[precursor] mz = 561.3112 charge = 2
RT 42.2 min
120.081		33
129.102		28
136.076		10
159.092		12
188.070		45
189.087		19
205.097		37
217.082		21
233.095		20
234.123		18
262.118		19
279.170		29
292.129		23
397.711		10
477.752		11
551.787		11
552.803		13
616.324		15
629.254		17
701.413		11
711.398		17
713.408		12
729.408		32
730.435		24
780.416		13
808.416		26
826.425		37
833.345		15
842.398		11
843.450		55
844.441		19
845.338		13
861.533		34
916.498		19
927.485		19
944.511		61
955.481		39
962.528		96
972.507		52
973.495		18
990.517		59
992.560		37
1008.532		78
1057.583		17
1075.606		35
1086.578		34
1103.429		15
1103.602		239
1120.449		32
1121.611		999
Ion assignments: {"279.170": "y2", "861.533": "y7", "616.324": "b5", "729.408": "b6", "843.450": "b7", "990.517": "b8", "711.398": "b6-H2O", "826.425": "b7-NH3", "972.507": "b8-H2O", "973.495": "b8-NH3", "233.095": "a2", "701.413": "a6", "962.528": "a8", "1121.611": "precursor", "120.081": "imm. F"}
Putative peptide: EMARKINFL (prob. 99%)
Mods: none | Monoisotopic mass: 1120.6063 Da | Matched intensity: 59% | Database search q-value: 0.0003 | Protein match: Small ribosomal subunit protein bS21m (MRPS21, P82921) | Species: Homo sapiens | Precursor neutral mass: 1120.608 Da | Stretches of unproven order: E1-M2, A3-K5

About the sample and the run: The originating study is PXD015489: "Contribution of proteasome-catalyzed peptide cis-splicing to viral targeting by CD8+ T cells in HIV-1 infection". The biological material was derived from Homo sapiens. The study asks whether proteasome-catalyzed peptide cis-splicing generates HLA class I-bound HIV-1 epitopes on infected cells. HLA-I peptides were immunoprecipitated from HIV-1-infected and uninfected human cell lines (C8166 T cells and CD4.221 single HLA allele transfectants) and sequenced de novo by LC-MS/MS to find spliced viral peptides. Experimental condition: strain: C8166; material: T cell line cells; treatment: uninfected; extract: HLA class I-bound peptides (W6/32 immunoprecipitation). Proteolytic digestion was not part of the sample preparation. The instrument in this experiment was Orbitrap Fusion Lumos.